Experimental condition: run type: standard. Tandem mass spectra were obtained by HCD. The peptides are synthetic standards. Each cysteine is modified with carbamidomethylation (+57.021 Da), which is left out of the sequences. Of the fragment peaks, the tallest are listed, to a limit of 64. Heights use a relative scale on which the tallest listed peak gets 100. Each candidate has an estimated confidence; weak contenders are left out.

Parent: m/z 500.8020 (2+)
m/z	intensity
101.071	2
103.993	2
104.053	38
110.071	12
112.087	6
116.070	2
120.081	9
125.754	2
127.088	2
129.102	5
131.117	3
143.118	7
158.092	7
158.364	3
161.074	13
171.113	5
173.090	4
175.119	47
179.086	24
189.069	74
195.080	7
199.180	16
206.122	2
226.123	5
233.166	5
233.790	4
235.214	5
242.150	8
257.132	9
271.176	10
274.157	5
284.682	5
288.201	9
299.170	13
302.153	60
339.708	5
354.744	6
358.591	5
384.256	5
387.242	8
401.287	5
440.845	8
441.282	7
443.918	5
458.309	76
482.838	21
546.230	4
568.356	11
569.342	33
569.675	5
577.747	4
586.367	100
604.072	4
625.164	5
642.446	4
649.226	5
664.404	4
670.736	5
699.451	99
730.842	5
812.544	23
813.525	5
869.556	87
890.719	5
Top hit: MGLLQGLLR (0.99)
Formula: C44H81N13O11S
Calculated monoisotopic mass: 999.5899 Da
Intensity explained: 72%
Order taken from the database: none
Peak assignments: 101.071 immonium Q, 104.053 immonium M, 112.087 immonium R-NH3, 143.118 GL-CO internal, 158.092 y1-NH3, 161.074 a2, 171.113 GL internal, 175.119 y1, 189.069 b2, 242.150 LQ internal, 271.176 y2-NH3, 274.157 a3, 288.201 y2, 299.170 LQG internal, 302.153 b3, 384.256 y3-NH3, 401.287 y3, 441.282 y4-NH3, 458.309 y4, 569.342 y5-NH3, 586.367 y5, 699.451 y6, 869.556 y8